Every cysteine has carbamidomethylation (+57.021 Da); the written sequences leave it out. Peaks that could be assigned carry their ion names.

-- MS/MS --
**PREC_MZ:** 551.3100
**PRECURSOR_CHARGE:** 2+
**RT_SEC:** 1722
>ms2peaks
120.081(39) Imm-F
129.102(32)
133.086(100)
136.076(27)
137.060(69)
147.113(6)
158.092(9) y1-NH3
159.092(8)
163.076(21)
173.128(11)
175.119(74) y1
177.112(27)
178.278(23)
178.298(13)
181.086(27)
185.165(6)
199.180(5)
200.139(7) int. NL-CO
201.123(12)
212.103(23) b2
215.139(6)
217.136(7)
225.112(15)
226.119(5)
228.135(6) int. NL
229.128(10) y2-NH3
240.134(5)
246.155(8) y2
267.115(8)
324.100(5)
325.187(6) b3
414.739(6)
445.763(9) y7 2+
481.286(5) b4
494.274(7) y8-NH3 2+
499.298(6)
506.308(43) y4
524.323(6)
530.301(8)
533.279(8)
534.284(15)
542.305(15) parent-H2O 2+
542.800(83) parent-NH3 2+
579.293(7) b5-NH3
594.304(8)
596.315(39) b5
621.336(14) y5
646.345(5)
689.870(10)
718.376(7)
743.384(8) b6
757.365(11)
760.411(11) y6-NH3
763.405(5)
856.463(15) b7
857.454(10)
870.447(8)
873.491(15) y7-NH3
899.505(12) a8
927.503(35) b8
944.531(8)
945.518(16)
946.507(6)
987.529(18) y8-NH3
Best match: PNLRDFLAR (very strong)
PTMs: none
Chemical formula: C49H80N16O13
Theoretical neutral mass: 1100.6091 Da
Cleavages seen: 7 of 8
Precursor neutral mass: 1100.605 Da
Specificity: one end was not made by the enzyme
Order not shown by the fragments: P1-N2

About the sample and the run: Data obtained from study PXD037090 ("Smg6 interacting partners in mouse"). The sample was obtained from Mus musculus. Conditions of this sample: material: chromatoid body from testis; genotype: Smg6 germ-cell conditional knockout (Ngn3-Cre); extract: DDX4 immunoprecipitation (chromatoid body isolation). Digestion was done with trypsin. Mass spectrometer: LTQ Orbitrap Elite. Fragmentation method: HCD.